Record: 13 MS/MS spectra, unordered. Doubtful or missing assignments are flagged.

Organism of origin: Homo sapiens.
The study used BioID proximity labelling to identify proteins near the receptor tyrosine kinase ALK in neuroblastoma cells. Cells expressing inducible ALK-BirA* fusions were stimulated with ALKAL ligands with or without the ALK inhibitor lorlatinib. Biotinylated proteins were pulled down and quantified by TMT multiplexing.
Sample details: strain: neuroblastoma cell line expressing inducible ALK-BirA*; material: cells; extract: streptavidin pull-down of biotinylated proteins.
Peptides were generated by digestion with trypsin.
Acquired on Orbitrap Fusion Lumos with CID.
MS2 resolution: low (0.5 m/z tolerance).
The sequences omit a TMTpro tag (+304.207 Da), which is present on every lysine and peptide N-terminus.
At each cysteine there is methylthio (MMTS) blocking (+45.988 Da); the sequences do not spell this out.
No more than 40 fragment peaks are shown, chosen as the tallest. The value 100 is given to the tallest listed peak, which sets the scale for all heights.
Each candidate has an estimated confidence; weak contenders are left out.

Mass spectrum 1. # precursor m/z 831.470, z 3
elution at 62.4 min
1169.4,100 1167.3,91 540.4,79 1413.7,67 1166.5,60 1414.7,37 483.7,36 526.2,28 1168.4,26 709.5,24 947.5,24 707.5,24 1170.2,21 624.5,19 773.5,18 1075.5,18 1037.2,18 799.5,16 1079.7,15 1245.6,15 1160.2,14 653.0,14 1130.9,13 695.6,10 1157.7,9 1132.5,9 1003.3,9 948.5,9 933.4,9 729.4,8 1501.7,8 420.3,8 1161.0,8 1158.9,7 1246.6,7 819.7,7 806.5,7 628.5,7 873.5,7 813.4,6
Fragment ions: 540.4 is b4++, 1413.7 is y13+, 1414.7 is y13+ 13C, 483.7 is b3++, 709.5 is b8++, 947.5 is y8+, 707.5 is y13++, 624.5 is b6++, 773.5 is b9++, 1075.5 is y9+, 1037.2 is y16++, 1079.7 is b4+, 1245.6 is y11+, 653.0 is b7++, 948.5 is y8+ 13C, 729.4 is y6+, 420.3 is b1+, 1246.6 is y11+ 13C, 873.5 is b11-H2O++
Putative IDs:
1. DKNIPAGLQSMNQALQR - 0.99
Formula: C94[13C]14H184N28[15N]4O32S
Calculated mass: 2491.3826 Da
Matched intensity: 49%
Bond coverage: 8 of 16
From protein: Rab-like protein 6 (RABL6, Q3YEC7)
Location: 18-34

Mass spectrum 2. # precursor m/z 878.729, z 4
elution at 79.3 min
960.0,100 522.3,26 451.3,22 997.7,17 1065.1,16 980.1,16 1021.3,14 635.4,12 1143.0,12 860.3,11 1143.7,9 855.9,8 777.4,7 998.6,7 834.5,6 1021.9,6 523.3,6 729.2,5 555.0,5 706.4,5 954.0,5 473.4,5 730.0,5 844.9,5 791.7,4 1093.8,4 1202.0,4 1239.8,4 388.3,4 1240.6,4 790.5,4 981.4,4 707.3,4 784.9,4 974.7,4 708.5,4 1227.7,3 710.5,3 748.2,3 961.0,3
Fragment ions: 960.0 is b21+++, 522.3 is y2+, 451.3 is y1+, 1065.1 is b14++, 980.1 is b12++, 635.4 is y3+, 1143.0 is b16++, 855.9 is b10++, 777.4 is y12++, 834.5 is y5+, 523.3 is y2+ 13C, 706.4 is y4+, 1093.8 is b15++, 1227.7 is y8+
Putative IDs:
1. KTEEAGDEIETFGLGVTYEQALAK - 0.90
Formula: C138[13C]21H254N30[15N]6O51
Calculated mass: 3510.8915 Da
Matched intensity: 62%
Bond coverage: 10 of 23
From protein: Microtubule-associated protein 2 (MAP2, P11137)
Location: 979-1002

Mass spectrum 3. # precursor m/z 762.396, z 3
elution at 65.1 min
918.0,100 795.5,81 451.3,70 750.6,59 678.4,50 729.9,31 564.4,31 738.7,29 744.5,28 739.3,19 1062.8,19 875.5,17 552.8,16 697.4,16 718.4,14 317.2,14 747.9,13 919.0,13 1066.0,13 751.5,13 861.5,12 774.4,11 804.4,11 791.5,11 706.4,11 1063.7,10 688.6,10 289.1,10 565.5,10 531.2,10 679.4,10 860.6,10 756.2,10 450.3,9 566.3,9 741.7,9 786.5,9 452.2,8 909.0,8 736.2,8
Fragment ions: 918.0 is b15++, 795.5 is b13-H2O++, 451.3 is y1+, 678.4 is y3+, 564.4 is y2+, 875.5 is y5-NH3+, 697.4 is b11++, 747.9 is b12++, 861.5 is b14++, 804.4 is b13++, 791.5 is y4+, 565.5 is y2+ 13C, 679.4 is y3+ 13C, 452.2 is y1+ 13C, 909.0 is b15-H2O++
Putative IDs:
1. AANSCTSYSGTTLNLK - 0.90
Formula: C84[13C]14H163N21[15N]4O32S2
Calculated mass: 2284.1688 Da
Matched intensity: 53%
Bond coverage: 5 of 15
From protein: LIM and calponin homology domains-containing protein 1 (LIMCH1, Q9UPQ0)
Location: 136-151

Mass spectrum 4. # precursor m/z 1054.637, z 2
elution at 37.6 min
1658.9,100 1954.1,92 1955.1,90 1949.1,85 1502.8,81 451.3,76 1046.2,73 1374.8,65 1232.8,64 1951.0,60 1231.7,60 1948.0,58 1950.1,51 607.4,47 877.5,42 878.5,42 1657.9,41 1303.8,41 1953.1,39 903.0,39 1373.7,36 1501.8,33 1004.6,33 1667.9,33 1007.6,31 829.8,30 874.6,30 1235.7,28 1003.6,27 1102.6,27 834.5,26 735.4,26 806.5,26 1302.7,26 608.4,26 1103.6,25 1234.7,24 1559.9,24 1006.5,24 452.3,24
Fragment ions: 451.3 is y1+, 1231.7 is b5+, 607.4 is y3+, 877.5 is y6+, 1657.9 is b10+, 1373.7 is b7+, 1501.8 is b8+, 829.8 is b10++, 874.6 is b2+, 1003.6 is b3+, 1102.6 is b4+, 834.5 is y10++, 735.4 is y4+, 806.5 is y5+, 1302.7 is b6+, 1234.7 is y9+, 1006.5 is y7+, 452.3 is y1+ 13C
Putative IDs:
1. HKEVEAAQGVK - 0.99
Formula: C75[13C]21H161N19[15N]6O26
Calculated mass: 2107.2571 Da
Matched intensity: 35%
Bond coverage: 9 of 10
From protein: Eukaryotic translation initiation factor 5B (EIF5B, O60841)
Location: 922-932

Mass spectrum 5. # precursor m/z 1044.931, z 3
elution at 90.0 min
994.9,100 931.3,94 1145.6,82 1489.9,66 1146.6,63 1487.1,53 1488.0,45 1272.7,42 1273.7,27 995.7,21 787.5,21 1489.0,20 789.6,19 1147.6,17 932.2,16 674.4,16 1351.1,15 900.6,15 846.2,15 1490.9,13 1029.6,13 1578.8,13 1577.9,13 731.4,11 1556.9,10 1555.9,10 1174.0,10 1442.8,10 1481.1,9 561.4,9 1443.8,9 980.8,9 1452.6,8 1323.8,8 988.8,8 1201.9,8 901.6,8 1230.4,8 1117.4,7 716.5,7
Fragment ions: 994.9 is b13++, 931.3 is y14++, 1145.6 is y10+, 1146.6 is y10+ 13C, 1272.7 is b9+, 1273.7 is b9+ 13C, 787.5 is b5+, 789.6 is y11++, 674.4 is y6+ or b4+, 1351.1 is y22++, 900.6 is b6+, 846.2 is y12++, 1029.6 is b7+, 1578.8 is y11+ 13C, 1577.9 is y11+, 731.4 is y7+, 1556.9 is b12+ 13C, 1555.9 is b12+, 1174.0 is y18++, 1442.8 is b11+, 561.4 is b3+, 1443.8 is b11+ 13C, 988.8 is y15++, 1201.9 is b16++, 901.6 is b6+ 13C, 1117.4 is y17++
Putative IDs:
1. QGALLLEQDGIIKPWMGGEISLR - 0.99
Formula: C129[13C]14H236N32[15N]4O39S
Calculated mass: 3131.7662 Da
Matched intensity: 68%
Bond coverage: 11 of 22
From protein: Bifunctional ligase/repressor BirA (birA, P06709)
Location: 295-317

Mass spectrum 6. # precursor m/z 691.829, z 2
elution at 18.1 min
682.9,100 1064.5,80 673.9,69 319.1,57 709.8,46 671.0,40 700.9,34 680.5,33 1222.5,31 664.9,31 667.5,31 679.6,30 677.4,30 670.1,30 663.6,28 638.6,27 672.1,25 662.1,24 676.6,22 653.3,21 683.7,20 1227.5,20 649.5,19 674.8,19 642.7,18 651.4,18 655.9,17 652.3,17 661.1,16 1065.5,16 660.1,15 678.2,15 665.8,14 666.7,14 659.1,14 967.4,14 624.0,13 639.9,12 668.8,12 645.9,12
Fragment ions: 682.9 is precursor-H2O++, 1064.5 is b7+, 319.1 is y3+, 677.4 is b3+, 649.5 is a3+, 1065.5 is b7+ 13C
Putative IDs:
1. NEEQSGDGSR - 0.60

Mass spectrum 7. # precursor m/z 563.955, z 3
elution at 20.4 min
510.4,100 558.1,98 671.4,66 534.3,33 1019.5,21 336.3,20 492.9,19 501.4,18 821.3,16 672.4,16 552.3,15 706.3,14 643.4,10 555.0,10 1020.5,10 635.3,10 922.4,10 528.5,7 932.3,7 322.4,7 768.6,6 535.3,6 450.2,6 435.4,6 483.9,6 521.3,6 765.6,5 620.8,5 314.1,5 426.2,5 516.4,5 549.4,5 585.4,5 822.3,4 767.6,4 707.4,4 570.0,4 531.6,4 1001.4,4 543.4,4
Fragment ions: 510.4 is y10++, 558.1 is precursor-H2O+++, 671.4 is b3+ or b10++, 534.3 is b2+, 1019.5 is y10+, 336.3 is b3++, 492.9 is b6++, 501.4 is y10-H2O++, 821.3 is y8+, 706.3 is y7+, 643.4 is a3+, 1020.5 is y10+ 13C, 635.3 is y6+, 922.4 is y9+, 528.5 is b7++, 768.6 is b4+, 535.3 is b2+ 13C, 450.2 is y4+, 435.4 is b5++, 521.3 is y5+, 620.8 is b9++, 516.4 is b2-H2O+, 585.4 is b8++, 822.3 is y8+ 13C, 707.4 is y7+ 13C
Putative IDs:
1. TQHPTDANATSSR - 0.99
Formula: C62[13C]7H113N21[15N]2O26
Calculated mass: 1688.8403 Da
Matched intensity: 84%
Bond coverage: 8 of 12
From protein: Kinesin-like protein KIF18B (KIF18B, Q86Y91)
Location: 211-223

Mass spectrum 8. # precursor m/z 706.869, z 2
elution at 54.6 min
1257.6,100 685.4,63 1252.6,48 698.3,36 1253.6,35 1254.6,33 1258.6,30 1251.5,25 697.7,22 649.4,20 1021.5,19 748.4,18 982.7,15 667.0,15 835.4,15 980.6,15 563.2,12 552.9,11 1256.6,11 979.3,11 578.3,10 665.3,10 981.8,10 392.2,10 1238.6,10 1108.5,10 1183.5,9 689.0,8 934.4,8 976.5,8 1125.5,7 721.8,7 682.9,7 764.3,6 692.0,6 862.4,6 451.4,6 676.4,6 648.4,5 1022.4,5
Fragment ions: 697.7 is precursor-H2O++, 649.4 is b4+, 1021.5 is y9+, 748.4 is b5+, 835.4 is y7+, 578.3 is b3+, 665.3 is y5+, 392.2 is b1+, 1238.6 is b9+, 1108.5 is b8-NH3+, 934.4 is y8+, 976.5 is b7+, 1125.5 is b8+, 764.3 is y6+, 862.4 is b6+, 451.4 is a2+, 648.4 is y5-NH3+, 1022.4 is y9+ 13C
Putative IDs:
1. SSVAVNNCIR - 0.99
Formula: C51[13C]7H102N16[15N]2O18S2
Calculated mass: 1411.7236 Da
Matched intensity: 28%
Bond coverage: 9 of 9

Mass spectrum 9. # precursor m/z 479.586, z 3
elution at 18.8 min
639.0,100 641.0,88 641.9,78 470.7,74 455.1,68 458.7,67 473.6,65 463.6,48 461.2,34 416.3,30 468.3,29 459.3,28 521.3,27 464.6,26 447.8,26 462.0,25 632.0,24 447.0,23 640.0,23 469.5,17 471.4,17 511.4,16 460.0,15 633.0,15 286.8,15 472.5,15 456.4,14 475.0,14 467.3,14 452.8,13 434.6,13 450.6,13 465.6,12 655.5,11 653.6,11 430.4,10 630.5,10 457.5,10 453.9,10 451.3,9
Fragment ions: 458.7 is y8++, 473.6 is precursor-H2O+++, 416.3 is y4+, 521.3 is b2+, 632.0 is b9++, 511.4 is b6++, 286.8 is y5++
Putative IDs:
1. SESQERPGSR - 0.90
Formula: C51[13C]7H98N18[15N]2O22
Calculated mass: 1435.7340 Da
Matched intensity: 21%
Bond coverage: 4 of 9
From protein: La-related protein 1B (LARP1B, Q659C4)
Location: 88-97

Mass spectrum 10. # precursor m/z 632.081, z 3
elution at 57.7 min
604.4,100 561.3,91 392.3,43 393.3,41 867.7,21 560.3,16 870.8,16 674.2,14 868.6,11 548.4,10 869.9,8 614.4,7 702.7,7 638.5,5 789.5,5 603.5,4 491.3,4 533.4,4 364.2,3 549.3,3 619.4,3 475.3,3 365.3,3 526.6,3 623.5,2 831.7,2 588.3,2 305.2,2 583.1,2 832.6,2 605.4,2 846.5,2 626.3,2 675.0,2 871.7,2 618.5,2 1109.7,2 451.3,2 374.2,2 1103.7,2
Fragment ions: 392.3 is b1+, 560.3 is a3+, 674.2 is b8++, 548.4 is y2+, 702.7 is y8++, 638.5 is b7++, 491.3 is b2+, 364.2 is a1+, 549.3 is y2+ 13C, 619.4 is y3+, 526.6 is y4++, 588.3 is b3+, 583.1 is y5++, 451.3 is y1+
Putative IDs:
1. SVPAALKAPK - 0.99
Formula: C69[13C]21H155N15[15N]6O21
Calculated mass: 1893.2233 Da
Matched intensity: 26%
Bond coverage: 8 of 9
From protein: Fibronectin type-III domain-containing protein 3A (FNDC3A, Q9Y2H6)
Location: 1045-1054

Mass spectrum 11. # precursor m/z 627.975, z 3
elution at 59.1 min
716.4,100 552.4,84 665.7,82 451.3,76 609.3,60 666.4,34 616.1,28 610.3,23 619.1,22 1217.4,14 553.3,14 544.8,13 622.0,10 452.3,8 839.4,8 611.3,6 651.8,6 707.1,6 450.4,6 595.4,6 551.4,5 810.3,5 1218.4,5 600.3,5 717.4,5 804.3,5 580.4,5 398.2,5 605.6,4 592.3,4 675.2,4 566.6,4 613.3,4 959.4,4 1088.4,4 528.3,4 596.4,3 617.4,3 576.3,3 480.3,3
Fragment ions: 716.4 is b10++, 552.4 is y2+, 665.7 is b9++, 451.3 is y1+, 609.3 is b8++, 1217.4 is b8+, 553.3 is y2+ 13C, 544.8 is b7++, 622.0 is precursor-H2O+++, 452.3 is y1+ 13C, 810.3 is b5+, 1218.4 is b8+ 13C, 600.3 is b8-H2O++, 592.3 is y7-H2O++, 959.4 is b6+, 1088.4 is b7+, 480.3 is b6++
Putative IDs:
1. SSSDECEEITK - 0.99
Formula: C64[13C]14H130N14[15N]4O30S2
Calculated mass: 1880.8993 Da
Matched intensity: 71%
Bond coverage: 6 of 10
From protein: Outer kinetochore KNL1 complex subunit KNL1 (KNL1, Q8NG31)
Location: 633-643

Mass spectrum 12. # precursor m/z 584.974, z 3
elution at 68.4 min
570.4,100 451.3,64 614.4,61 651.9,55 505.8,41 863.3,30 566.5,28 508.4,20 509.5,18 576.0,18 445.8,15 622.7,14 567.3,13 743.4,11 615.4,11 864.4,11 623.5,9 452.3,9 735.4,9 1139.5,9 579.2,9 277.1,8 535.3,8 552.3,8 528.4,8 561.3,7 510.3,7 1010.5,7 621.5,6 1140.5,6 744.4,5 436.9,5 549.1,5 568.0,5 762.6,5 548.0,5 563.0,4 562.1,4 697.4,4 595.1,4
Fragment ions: 570.4 is b6++, 451.3 is y1+, 614.4 is y2+, 651.9 is b7++, 505.8 is b5++, 863.3 is b4+, 445.8 is y4++, 743.4 is y3+, 615.4 is y2+ 13C, 864.4 is b4+ 13C, 452.3 is y1+ 13C, 735.4 is b3+, 1139.5 is b6+, 579.2 is precursor-H2O+++, 561.3 is b6-H2O++, 1010.5 is b5+, 1140.5 is b6+ 13C, 744.4 is y3+ 13C, 436.9 is y4-H2O++
Putative IDs:
1. DWEQFEYK - 0.99
Formula: C70[13C]14H119N13[15N]4O23
Calculated mass: 1751.9016 Da
Matched intensity: 70%
Bond coverage: 5 of 7
From protein: Nuclear mitotic apparatus protein 1 (NUMA1, Q14980)
Location: 115-122

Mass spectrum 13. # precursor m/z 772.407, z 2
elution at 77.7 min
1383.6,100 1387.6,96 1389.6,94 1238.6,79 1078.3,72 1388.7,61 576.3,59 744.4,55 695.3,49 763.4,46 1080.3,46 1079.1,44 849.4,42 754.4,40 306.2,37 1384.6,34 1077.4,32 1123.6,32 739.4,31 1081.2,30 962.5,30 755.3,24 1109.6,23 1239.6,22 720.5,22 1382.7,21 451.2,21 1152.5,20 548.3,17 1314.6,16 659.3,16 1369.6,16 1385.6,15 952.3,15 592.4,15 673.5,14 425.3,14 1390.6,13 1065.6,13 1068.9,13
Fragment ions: 1238.6 is b8+, 695.3 is y5+, 763.4 is precursor-H2O++, 849.4 is b5+, 306.2 is y2+, 962.5 is b6+, 1109.6 is b7+, 1239.6 is b8+ 13C, 720.5 is b4+, 451.2 is a2+, 1152.5 is y9+, 1369.6 is b9+, 952.3 is y7+, 592.4 is b3+, 1065.6 is y8+
Putative IDs:
1. SSIQELFEMR - 0.99
Formula: C61[13C]7H111N15[15N]2O21S
Calculated mass: 1542.8037 Da
Matched intensity: 31%
Bond coverage: 9 of 9
From protein: Microtubule-associated protein 2 (MAP2, P11137)
Location: 531-540